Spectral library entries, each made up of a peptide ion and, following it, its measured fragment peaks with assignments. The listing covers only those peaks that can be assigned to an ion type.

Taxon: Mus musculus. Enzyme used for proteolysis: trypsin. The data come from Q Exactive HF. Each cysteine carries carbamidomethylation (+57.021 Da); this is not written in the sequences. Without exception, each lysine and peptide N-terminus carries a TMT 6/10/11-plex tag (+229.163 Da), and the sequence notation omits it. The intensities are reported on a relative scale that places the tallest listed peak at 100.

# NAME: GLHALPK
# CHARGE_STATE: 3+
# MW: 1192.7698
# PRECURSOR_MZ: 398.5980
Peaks
110.072 (13) immonium H
230.171 (66) whole tag
237.168 (12) y2++
282.179 (23) int(ALP)
287.192 (5) b1
304.690 (2) b4++
376.276 (53) y1
455.317 (2) y2-H2O
473.329 (100) y2
580.378 (8) a4
586.414 (3) y3
608.373 (12) b4
Reliability: good

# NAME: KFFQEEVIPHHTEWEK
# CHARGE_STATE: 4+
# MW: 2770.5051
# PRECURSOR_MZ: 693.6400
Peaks
102.056 (3) immonium E
110.072 (81) immonium H
120.081 (4) immonium F
159.092 (3) immonium W
207.124 (16) int(PH-CO)
221.104 (3) int(HT-H2O)
230.170 (30) whole tag
235.119 (14) int(PH)
239.114 (7) int(HT)
294.218 (3) b1++
367.752 (3) b2++
376.276 (24) y1
441.287 (5) b3++
505.318 (23) y2
520.772 (9) y6-H2O++
529.778 (5) y6++
569.838 (21) b5++
587.429 (4) b1
625.848 (2) b6-NH3++
634.359 (100) b6++
683.893 (56) b7++
691.399 (20) y3
740.435 (17) b8++
802.430 (4) y4-H2O
820.442 (16) y4
903.485 (3) y5-H2O
921.490 (24) y5
1009.623 (3) b4
1058.549 (6) y6
1138.671 (2) b5
1267.711 (9) b6
1366.780 (7) b7
1479.863 (4) b8
Reliability: good

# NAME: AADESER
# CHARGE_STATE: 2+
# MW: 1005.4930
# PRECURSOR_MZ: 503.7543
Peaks
102.056 (26) immonium E
112.087 (19) immonium R-NH3
158.093 (32) y1-NH3
175.119 (100) y1
189.087 (5) int(ES-CO)
199.071 (5) int(ES-H2O)
217.082 (13) int(ES)
230.170 (60) whole tag
245.077 (4) int(DE)
273.212 (19) a1
287.135 (5) y2-NH3
301.207 (21) b1
304.162 (4) y2
372.245 (14) b2
391.194 (30) y3
487.271 (75) b3
520.237 (52) y4
588.318 (12) a4
616.315 (42) b4
635.268 (4) y5
675.350 (12) a5
685.337 (5) b5-H2O
703.346 (23) b5
706.299 (12) y6
Reliability: firm

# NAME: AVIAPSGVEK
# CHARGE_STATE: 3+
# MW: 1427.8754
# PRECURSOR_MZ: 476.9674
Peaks
102.056 (2) immonium E
157.098 (10) int(GV)
167.082 (11) int(PS-H2O)
169.097 (1) int(AP)
185.092 (7) int(PS)
224.104 (13) int(PSG-H2O)
230.171 (38) whole tag
242.114 (6) int(PSG)
244.158 (4) y2-H2O++
273.213 (12) a1
301.208 (49) b1
372.282 (19) a2
376.276 (45) y1
400.276 (100) b2
485.366 (12) a3
487.308 (12) y2-H2O
505.319 (72) y2
513.361 (97) b3
556.404 (8) a4
584.398 (72) b4
604.389 (10) y3
661.410 (17) y4
730.431 (4) y5-H2O
748.443 (19) y5
768.486 (4) b6
797.509 (1) a7
807.492 (3) b7-H2O
825.504 (6) b7
845.497 (1) y6
Reliability: firm

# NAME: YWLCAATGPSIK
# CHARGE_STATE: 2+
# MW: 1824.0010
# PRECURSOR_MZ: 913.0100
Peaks
159.092 (4) immonium W
230.171 (100) whole tag
365.239 (20) a1
376.276 (39) y1
393.234 (44) b1
489.361 (9) y2
551.319 (9) a2
579.314 (26) b2
673.446 (12) y4
692.398 (16) b3
730.467 (18) y5
824.434 (6) a4
831.516 (11) y6
852.429 (15) b4
923.467 (10) b5
973.589 (4) y8
994.503 (9) b6
1133.624 (5) y9
Reliability: firm